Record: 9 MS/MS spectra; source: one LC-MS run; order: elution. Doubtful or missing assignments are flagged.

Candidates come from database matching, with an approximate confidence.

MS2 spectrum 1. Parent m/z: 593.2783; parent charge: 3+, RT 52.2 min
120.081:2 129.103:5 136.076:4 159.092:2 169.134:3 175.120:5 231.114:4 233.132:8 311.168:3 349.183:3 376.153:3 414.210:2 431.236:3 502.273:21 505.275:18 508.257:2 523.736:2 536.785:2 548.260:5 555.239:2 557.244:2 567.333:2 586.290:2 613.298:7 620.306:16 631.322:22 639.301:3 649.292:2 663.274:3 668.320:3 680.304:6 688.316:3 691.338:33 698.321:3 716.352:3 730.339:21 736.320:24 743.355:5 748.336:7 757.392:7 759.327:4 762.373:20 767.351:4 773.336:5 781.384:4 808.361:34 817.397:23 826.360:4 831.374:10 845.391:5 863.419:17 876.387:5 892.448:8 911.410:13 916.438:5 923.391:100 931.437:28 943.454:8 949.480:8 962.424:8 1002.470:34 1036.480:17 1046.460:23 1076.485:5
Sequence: EAVESAEGAATAADGVSSR, probability 0.90
Backbone bonds with an ion: 8 of 18 | Species: Toxoplasma gondii
Ions assigned:
120.081 2 unknown
129.103 5 unknown
136.076 4 unknown
159.092 2 unknown
169.134 3 unknown
175.120 5 y1
231.114 4 unknown
233.132 8 unknown
311.168 3 unknown
349.183 3 y3
376.153 3 unknown
414.210 2 unknown
431.236 3 unknown
502.273 21 unknown
505.275 18 y5
508.257 2 unknown
523.736 2 unknown
536.785 2 unknown
548.260 5 unknown
555.239 2 unknown
557.244 2 unknown
567.333 2 unknown
586.290 2 unknown
613.298 7 unknown
620.306 16 y6
631.322 22 unknown
639.301 3 unknown
649.292 2 unknown
663.274 3 unknown
668.320 3 unknown
680.304 6 unknown
688.316 3 unknown
691.338 33 y7
698.321 3 unknown
716.352 3 unknown
730.339 21 unknown
736.320 24 unknown
743.355 5 unknown
748.336 7 unknown
757.392 7 unknown
759.327 4 unknown
762.373 20 y8
767.351 4 unknown
773.336 5 b8
781.384 4 unknown
808.361 34 unknown
817.397 23 unknown
826.360 4 b9-H2O
831.374 10 unknown
845.391 5 unknown
863.419 17 y9
876.387 5 unknown
892.448 8 unknown
911.410 13 unknown
916.438 5 y10-H2O
923.391 100 unknown
931.437 28 unknown
943.454 8 unknown
949.480 8 unknown
962.424 8 unknown
1002.470 34 unknown
1036.480 17 unknown
1046.460 23 unknown
1076.485 5 unknown

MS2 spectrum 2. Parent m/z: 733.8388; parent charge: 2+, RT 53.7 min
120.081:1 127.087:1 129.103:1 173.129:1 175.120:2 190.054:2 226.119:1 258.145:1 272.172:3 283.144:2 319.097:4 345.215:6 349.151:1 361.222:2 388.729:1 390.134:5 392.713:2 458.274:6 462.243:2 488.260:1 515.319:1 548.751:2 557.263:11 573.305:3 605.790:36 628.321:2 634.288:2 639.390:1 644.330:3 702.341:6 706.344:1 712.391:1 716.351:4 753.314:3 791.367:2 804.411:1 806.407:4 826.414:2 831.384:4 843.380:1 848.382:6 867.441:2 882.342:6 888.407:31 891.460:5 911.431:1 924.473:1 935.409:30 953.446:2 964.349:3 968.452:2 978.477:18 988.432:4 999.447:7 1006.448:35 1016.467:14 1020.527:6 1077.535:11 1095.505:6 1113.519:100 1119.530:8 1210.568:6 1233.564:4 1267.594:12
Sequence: [+42.0106]-M[+15.9949]EAVSSSSDGLPTK, probability 0.90
Backbone bonds with an ion: 7 of 13 | Species: Toxoplasma gondii
Ions assigned:
120.081 1 unknown
127.087 1 unknown
129.103 1 y1-H2O
173.129 1 unknown
175.120 2 unknown
190.054 2 b1
226.119 1 unknown
258.145 1 unknown
272.172 3 unknown
283.144 2 unknown
319.097 4 b2
345.215 6 y3
349.151 1 unknown
361.222 2 unknown
388.729 1 unknown
390.134 5 b3
392.713 2 unknown
458.274 6 unknown
462.243 2 unknown
488.260 1 unknown
515.319 1 y5
548.751 2 unknown
557.263 11 unknown
573.305 3 unknown
605.790 36 unknown
628.321 2 unknown
634.288 2 unknown
639.390 1 unknown
644.330 3 unknown
702.341 6 unknown
706.344 1 unknown
712.391 1 unknown
716.351 4 unknown
753.314 3 unknown
791.367 2 unknown
804.411 1 y8
806.407 4 unknown
826.414 2 unknown
831.384 4 unknown
843.380 1 unknown
848.382 6 unknown
867.441 2 unknown
882.342 6 unknown
888.407 31 unknown
891.460 5 unknown
911.431 1 unknown
924.473 1 unknown
935.409 30 unknown
953.446 2 unknown
964.349 3 unknown
968.452 2 unknown
978.477 18 y10
988.432 4 unknown
999.447 7 unknown
1006.448 35 unknown
1016.467 14 unknown
1020.527 6 unknown
1077.535 11 y11
1095.505 6 unknown
1113.519 100 unknown
1119.530 8 unknown
1210.568 6 unknown
1233.564 4 unknown
1267.594 12 unknown
Likely co-fragmented peptide: SLGPPQGEEDSVPR [z=2] - y1 (175.120); b3 (258.145); y2 (272.172); y4 (458.274); y6 (702.341); y7 (831.384); y8 (888.407); y9 (1016.467); y10 (1113.519); y11 (1210.568); y12 (1267.594)

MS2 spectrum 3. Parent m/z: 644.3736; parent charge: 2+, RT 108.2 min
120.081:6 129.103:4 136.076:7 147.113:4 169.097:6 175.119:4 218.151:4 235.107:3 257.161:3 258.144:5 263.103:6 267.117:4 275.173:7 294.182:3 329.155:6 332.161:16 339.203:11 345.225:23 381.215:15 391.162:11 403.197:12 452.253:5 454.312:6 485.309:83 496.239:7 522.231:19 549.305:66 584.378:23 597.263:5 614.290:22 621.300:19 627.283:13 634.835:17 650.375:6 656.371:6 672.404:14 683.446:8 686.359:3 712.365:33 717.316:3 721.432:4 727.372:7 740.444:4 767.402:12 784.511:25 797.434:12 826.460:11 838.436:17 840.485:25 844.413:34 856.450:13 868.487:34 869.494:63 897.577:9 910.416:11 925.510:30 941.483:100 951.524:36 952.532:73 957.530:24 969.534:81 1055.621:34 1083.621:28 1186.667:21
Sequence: FDQLTVVPIQK, probability 0.90
Backbone bonds with an ion: 7 of 10
Ions assigned:
120.081 6 immonium F
129.103 4 y1-H2O
136.076 7 unknown
147.113 4 y1
169.097 6 unknown
175.119 4 unknown
218.151 4 unknown
235.107 3 a2
257.161 3 y2-H2O
258.144 5 y2-NH3
263.103 6 b2
267.117 4 unknown
275.173 7 y2
294.182 3 unknown
329.155 6 unknown
332.161 16 unknown
339.203 11 unknown
345.225 23 unknown
381.215 15 unknown
391.162 11 b3
403.197 12 unknown
452.253 5 unknown
454.312 6 unknown
485.309 83 y4
496.239 7 unknown
522.231 19 unknown
549.305 66 unknown
584.378 23 y5
597.263 5 unknown
614.290 22 unknown
621.300 19 unknown
627.283 13 unknown
634.835 17 unknown
650.375 6 unknown
656.371 6 unknown
672.404 14 unknown
683.446 8 y6
686.359 3 b6-H2O
712.365 33 unknown
717.316 3 unknown
721.432 4 unknown
727.372 7 unknown
740.444 4 unknown
767.402 12 unknown
784.511 25 unknown
797.434 12 unknown
826.460 11 unknown
838.436 17 unknown
840.485 25 unknown
844.413 34 unknown
856.450 13 unknown
868.487 34 unknown
869.494 63 unknown
897.577 9 y8
910.416 11 unknown
925.510 30 unknown
941.483 100 unknown
951.524 36 unknown
952.532 73 unknown
957.530 24 unknown
969.534 81 unknown
1055.621 34 unknown
1083.621 28 unknown
1186.667 21 unknown

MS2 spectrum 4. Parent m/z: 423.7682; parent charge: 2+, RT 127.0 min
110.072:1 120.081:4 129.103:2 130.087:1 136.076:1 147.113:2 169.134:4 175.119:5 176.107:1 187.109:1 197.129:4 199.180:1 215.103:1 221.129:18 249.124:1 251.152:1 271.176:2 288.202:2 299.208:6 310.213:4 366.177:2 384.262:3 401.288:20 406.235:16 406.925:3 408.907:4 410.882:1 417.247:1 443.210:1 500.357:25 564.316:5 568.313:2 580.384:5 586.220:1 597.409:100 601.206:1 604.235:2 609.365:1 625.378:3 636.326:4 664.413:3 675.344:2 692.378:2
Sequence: no reliable match

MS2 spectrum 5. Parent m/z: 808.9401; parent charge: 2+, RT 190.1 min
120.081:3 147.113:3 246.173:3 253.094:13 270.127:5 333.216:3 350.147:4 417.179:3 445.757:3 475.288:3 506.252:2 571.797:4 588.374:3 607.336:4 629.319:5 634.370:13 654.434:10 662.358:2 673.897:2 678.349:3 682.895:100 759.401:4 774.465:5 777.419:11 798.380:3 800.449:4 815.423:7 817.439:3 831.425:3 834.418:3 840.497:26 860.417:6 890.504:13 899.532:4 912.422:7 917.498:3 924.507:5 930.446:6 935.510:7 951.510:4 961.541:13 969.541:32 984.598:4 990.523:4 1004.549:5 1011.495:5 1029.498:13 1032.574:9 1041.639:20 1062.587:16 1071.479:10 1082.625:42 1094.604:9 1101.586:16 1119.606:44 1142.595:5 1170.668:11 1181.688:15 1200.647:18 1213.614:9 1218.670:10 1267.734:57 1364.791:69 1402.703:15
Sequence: DHPPEGPLSVLAASVK, probability 0.99
Backbone bonds with an ion: 12 of 15
Ions assigned:
120.081 3 unknown
147.113 3 y1
246.173 3 unknown
253.094 13 b2
270.127 5 unknown
333.216 3 y3
350.147 4 b3
417.179 3 unknown
445.757 3 unknown
475.288 3 y5
506.252 2 b10-H2O++
571.797 4 b11++
588.374 3 y6
607.336 4 unknown
629.319 5 unknown
634.370 13 y13++
654.434 10 unknown
662.358 2 unknown
673.897 2 y14-H2O++
678.349 3 unknown
682.895 100 y14++
759.401 4 unknown
774.465 5 y8
777.419 11 unknown
798.380 3 unknown
800.449 4 unknown
815.423 7 unknown
817.439 3 unknown
831.425 3 unknown
834.418 3 unknown
840.497 26 unknown
860.417 6 unknown
890.504 13 unknown
899.532 4 unknown
912.422 7 b9-H2O
917.498 3 unknown
924.507 5 unknown
930.446 6 b9
935.510 7 unknown
951.510 4 unknown
961.541 13 unknown
969.541 32 unknown
984.598 4 y10
990.523 4 unknown
1004.549 5 unknown
1011.495 5 b10-H2O
1029.498 13 b10
1032.574 9 unknown
1041.639 20 y11
1062.587 16 unknown
1071.479 10 unknown
1082.625 42 unknown
1094.604 9 unknown
1101.586 16 unknown
1119.606 44 unknown
1142.595 5 b11
1170.668 11 y12
1181.688 15 unknown
1200.647 18 unknown
1213.614 9 b12
1218.670 10 unknown
1267.734 57 y13
1364.791 69 y14
1402.703 15 unknown
Likely co-fragmented peptide: EASFVLEGEPLAVVR [z=2] - y6 (654.434); y8 (840.497); y9 (969.541); y10 (1082.625); y11 (1181.688)

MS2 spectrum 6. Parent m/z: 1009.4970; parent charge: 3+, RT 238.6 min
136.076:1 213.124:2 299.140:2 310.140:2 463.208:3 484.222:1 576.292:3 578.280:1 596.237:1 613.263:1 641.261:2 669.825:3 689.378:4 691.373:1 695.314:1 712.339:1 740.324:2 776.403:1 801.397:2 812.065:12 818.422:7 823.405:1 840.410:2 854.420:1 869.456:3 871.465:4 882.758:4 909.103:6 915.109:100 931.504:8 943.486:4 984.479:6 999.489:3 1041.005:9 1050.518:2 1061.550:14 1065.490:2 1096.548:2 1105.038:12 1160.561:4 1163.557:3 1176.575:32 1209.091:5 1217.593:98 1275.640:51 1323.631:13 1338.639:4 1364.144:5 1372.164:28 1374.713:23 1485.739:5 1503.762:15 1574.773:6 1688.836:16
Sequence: [+42.0106]-AVAPPDPQQLC[+57.0215]QVLEGTYSQNEEVRR, probability 0.90
Backbone bonds with an ion: 9 of 25 | Species: Toxoplasma gondii
Ions assigned:
136.076 1 immonium Y
213.124 2 b2
299.140 2 unknown
310.140 2 int. PPD
463.208 3 unknown
484.222 1 unknown
576.292 3 unknown
578.280 1 unknown
596.237 1 unknown
613.263 1 unknown
641.261 2 unknown
669.825 3 y11++
689.378 4 unknown
691.373 1 unknown
695.314 1 unknown
712.339 1 unknown
740.324 2 unknown
776.403 1 unknown
801.397 2 unknown
812.065 12 unknown
818.422 7 unknown
823.405 1 unknown
840.410 2 y14++
854.420 1 unknown
869.456 3 unknown
871.465 4 unknown
882.758 4 unknown
909.103 6 unknown
915.109 100 y23+++
931.504 8 unknown
943.486 4 unknown
984.479 6 y16++
999.489 3 y8-H2O
1041.005 9 y17++
1050.518 2 unknown
1061.550 14 unknown
1065.490 2 unknown
1096.548 2 unknown
1105.038 12 y18++
1160.561 4 y19-NH3++
1163.557 3 y9-NH3
1176.575 32 unknown
1209.091 5 y20-NH3++
1217.593 98 y20++
1275.640 51 unknown
1323.631 13 y22++
1338.639 4 y11
1364.144 5 unknown
1372.164 28 y23++
1374.713 23 unknown
1485.739 5 unknown
1503.762 15 unknown
1574.773 6 unknown
1688.836 16 b15

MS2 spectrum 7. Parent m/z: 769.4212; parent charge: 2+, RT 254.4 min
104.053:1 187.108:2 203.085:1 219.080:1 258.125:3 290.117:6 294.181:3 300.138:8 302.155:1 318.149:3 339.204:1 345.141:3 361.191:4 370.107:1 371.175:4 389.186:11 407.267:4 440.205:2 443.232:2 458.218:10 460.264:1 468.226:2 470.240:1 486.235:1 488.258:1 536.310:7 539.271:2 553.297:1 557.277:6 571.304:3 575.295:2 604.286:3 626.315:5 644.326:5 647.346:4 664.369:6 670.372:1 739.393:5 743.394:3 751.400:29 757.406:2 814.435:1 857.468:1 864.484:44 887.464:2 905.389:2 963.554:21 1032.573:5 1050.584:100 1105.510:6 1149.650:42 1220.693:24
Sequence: VSMAVSVLSQELFK, probability 0.99
Backbone bonds with an ion: 11 of 13 | Species: Toxoplasma gondii
Ions assigned:
104.053 1 immonium M
187.108 2 b2
203.085 1 int. MA
219.080 1 int. SM
258.125 3 unknown
290.117 6 int. SMA
294.181 3 y2
300.138 8 b3-H2O
302.155 1 int. MAV
318.149 3 b3
339.204 1 unknown
345.141 3 int. SQE
361.191 4 a4
370.107 1 unknown
371.175 4 b4-H2O
389.186 11 b4
407.267 4 y3
440.205 2 unknown
443.232 2 unknown
458.218 10 unknown
460.264 1 unknown
468.226 2 unknown
470.240 1 b5-H2O
486.235 1 unknown
488.258 1 b5
536.310 7 y4
539.271 2 unknown
553.297 1 unknown
557.277 6 b6-H2O
571.304 3 unknown
575.295 2 unknown
604.286 3 unknown
626.315 5 unknown
644.326 5 unknown
647.346 4 y5-NH3
664.369 6 y5
670.372 1 unknown
739.393 5 unknown
743.394 3 unknown
751.400 29 y6
757.406 2 unknown
814.435 1 unknown
857.468 1 unknown
864.484 44 y7
887.464 2 unknown
905.389 2 unknown
963.554 21 y8
1032.573 5 y9-H2O
1050.584 100 y9
1105.510 6 unknown
1149.650 42 y10
1220.693 24 y11

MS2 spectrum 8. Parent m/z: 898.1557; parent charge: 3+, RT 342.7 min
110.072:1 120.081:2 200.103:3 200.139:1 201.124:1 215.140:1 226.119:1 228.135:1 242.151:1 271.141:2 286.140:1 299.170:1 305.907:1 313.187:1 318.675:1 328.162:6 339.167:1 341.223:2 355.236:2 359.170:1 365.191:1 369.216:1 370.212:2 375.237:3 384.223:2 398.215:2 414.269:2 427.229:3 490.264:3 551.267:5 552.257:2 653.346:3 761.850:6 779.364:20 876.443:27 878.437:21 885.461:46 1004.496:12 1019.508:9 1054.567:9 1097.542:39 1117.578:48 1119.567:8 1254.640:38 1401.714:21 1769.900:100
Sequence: AQQVAAQLLPSALFHLQGTLDDLSR, probability 0.90
Backbone bonds with an ion: 11 of 24
Ions assigned:
110.072 1 immonium H
120.081 2 immonium F
200.103 3 b2
200.139 1 int. QV-CO
201.124 1 int. LS
215.140 1 int. TL
226.119 1 unknown
228.135 1 int. QV
242.151 1 int. QL
271.141 2 int. AAQ
286.140 1 unknown
299.170 1 int. QVA
305.907 1 unknown
313.187 1 int. AQL
318.675 1 unknown
328.162 6 b3
339.167 1 unknown
341.223 2 unknown
355.236 2 int. QLL
359.170 1 unknown
365.191 1 unknown
369.216 1 unknown
370.212 2 unknown
375.237 3 y3
384.223 2 int. AAQL
398.215 2 int. LFH
414.269 2 unknown
427.229 3 b4
490.264 3 y4
551.267 5 unknown
552.257 2 unknown
653.346 3 unknown
761.850 6 unknown
779.364 20 unknown
876.443 27 y8
878.437 21 unknown
885.461 46 y16++
1004.496 12 y9
1019.508 9 unknown
1054.567 9 unknown
1097.542 39 unknown
1117.578 48 y10
1119.567 8 unknown
1254.640 38 y11
1401.714 21 y12
1769.900 100 y16

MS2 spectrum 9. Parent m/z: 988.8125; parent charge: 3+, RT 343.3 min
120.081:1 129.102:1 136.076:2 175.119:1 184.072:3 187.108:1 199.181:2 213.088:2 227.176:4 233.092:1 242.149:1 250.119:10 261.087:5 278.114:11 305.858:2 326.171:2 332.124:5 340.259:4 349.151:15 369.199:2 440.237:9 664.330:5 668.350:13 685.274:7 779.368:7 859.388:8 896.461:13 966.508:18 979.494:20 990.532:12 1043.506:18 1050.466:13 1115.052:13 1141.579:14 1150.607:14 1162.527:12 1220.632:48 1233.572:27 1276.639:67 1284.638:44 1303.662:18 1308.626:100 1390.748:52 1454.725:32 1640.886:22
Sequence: NYAPDLDEDGAVHLAVGALM[+15.9949]EVVEAGHR, probability 0.90
Backbone bonds with an ion: 11 of 27 | Species: Toxoplasma gondii
Ions assigned:
120.081 1 unknown
129.102 1 unknown
136.076 2 immonium Y
175.119 1 y1
184.072 3 unknown
187.108 1 unknown
199.181 2 unknown
213.088 2 int. PD
227.176 4 unknown
233.092 1 unknown
242.149 1 int. GAL
250.119 10 a2
261.087 5 b2-NH3
278.114 11 b2
305.858 2 unknown
326.171 2 int. PDL
332.124 5 b3-NH3
340.259 4 unknown
349.151 15 b3
369.199 2 y3
440.237 9 y4
664.330 5 unknown
668.350 13 y6
685.274 7 unknown
779.368 7 unknown
859.388 8 unknown
896.461 13 y8
966.508 18 y19++
979.494 20 y9-CH4SO
990.532 12 unknown
1043.506 18 y9
1050.466 13 unknown
1115.052 13 unknown
1141.579 14 unknown
1150.607 14 unknown
1162.527 12 unknown
1220.632 48 y12-CH4SO
1233.572 27 unknown
1276.639 67 y25-CH4SO++
1284.638 44 y12
1303.662 18 unknown
1308.626 100 y25++
1390.748 52 y14-CH4SO
1454.725 32 y14
1640.886 22 y16-CH4SO

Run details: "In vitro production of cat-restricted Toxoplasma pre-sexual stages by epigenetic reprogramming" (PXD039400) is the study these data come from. Species listed for the study: Homo sapiens and Toxoplasma gondii RH. Sample conditions: strain: RH AP2XII-1 mAID / AP2XI-2 mAID; material: infected human foreskin fibroblast cells; genotype: AP2XII-1 and AP2XI-2 conditional double knockdown (auxin-inducible degron); treatment: indole-3-acetic acid (AP2 depletion); time: 48 h; medium: DMEM with 10% fetal bovine serum. Protein digestion was performed with trypsin. MS used: Q Exactive HF.